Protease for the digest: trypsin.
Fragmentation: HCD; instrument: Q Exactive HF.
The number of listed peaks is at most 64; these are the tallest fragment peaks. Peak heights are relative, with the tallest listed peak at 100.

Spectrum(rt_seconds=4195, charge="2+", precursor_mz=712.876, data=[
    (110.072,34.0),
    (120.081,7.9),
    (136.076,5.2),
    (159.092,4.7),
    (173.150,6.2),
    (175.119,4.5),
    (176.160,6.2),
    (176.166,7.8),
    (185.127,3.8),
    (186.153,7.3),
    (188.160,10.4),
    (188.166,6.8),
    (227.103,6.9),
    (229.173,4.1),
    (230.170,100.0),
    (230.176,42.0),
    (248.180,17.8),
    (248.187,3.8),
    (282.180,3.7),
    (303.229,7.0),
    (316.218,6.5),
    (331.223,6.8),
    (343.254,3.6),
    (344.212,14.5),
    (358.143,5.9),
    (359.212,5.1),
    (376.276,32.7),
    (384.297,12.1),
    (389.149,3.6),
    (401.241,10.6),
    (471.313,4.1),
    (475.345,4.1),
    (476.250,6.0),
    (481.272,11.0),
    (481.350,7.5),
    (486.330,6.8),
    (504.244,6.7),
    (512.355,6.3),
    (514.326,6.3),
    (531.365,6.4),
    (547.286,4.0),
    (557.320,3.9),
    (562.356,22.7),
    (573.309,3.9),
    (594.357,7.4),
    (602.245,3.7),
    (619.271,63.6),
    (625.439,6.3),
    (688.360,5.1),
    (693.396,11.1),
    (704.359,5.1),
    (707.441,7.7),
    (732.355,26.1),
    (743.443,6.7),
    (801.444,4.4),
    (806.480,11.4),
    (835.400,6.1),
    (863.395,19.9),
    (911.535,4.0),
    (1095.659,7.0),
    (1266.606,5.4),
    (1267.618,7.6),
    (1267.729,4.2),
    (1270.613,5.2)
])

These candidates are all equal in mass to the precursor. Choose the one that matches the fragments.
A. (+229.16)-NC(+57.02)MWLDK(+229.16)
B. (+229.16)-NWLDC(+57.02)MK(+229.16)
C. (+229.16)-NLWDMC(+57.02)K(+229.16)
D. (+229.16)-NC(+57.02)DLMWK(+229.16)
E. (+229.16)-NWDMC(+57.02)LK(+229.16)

Answer: D

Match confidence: confident
Fragment ions:
imm. W	159.092
tag ion	230.170
a1	316.218
b1	344.212
y1	376.276
int. C(+57.02)DL	389.149
a2	476.250
b2	504.244
y2	562.356
b3-17	602.245
b3	619.271
y3	693.396
prec-17^2	704.359
b4	732.355
y4	806.480
a5	835.400
b5	863.395